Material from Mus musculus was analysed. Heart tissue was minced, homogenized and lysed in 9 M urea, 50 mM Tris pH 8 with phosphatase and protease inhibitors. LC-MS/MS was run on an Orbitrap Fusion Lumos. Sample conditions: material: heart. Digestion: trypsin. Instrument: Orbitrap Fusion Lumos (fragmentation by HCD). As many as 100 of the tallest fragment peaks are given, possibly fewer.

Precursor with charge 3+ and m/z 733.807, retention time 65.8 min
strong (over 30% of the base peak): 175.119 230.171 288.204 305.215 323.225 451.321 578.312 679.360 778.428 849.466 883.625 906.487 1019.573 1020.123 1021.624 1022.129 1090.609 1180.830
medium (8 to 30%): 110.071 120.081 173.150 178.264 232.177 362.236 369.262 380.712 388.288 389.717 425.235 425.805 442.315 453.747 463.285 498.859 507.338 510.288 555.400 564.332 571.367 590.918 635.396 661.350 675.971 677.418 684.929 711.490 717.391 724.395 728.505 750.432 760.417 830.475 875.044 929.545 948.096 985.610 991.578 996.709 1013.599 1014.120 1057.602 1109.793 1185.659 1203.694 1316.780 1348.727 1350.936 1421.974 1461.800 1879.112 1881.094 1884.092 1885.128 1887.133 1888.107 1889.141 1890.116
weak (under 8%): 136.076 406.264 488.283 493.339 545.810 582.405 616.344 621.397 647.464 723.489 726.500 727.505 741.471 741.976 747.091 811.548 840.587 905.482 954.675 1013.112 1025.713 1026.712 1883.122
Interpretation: (tmtpro)-GTDTVAGIALIK(tmtpro)K(tmtpro)
Estimated confidence: good, 90%
Other contenders: -
PTMs: a TMTpro tag on the N-terminus, a TMTpro tag on K12 and a TMTpro tag on K13
Elemental formula: C81[13C]21H178N18[15N]6O27
Calculated monoisotopic mass: 2198.3820 Da
Bond coverage: 12 of 12
From protein: Nicotinamide phosphoribosyltransferase (Nampt, Q99KQ4)
Protein positions: 217-229
Precursor neutral mass: 2198.399 Da
Order not shown by the fragments: none
Peak assignments:
- y1, 451.321
- y2, 883.625
- y2++, 442.315
- y3, 996.709
- y3++, 498.859
- y4, 1109.793
- y4++, 555.400
- y5, 1180.830
- y5++, 590.918
- y6++, 647.464
- y7, 1350.936
- y7++, 675.971
- y8, 1421.974
- y8++, 711.490
- y10++, 811.548
- b1, 362.236
- b2, 463.285
- b3, 578.312
- b4, 679.360
- b5, 778.428
- b6, 849.466
- b7, 906.487
- b8, 1019.573
- b9, 1090.609
- b10, 1203.694
- b11, 1316.780
- b12++, 875.044
- y5-NH3++, 582.405
- b4-H2O, 661.350
- b5-H2O, 760.417
- a5, 750.432
- a8, 991.578
- cleaved tag, 305.215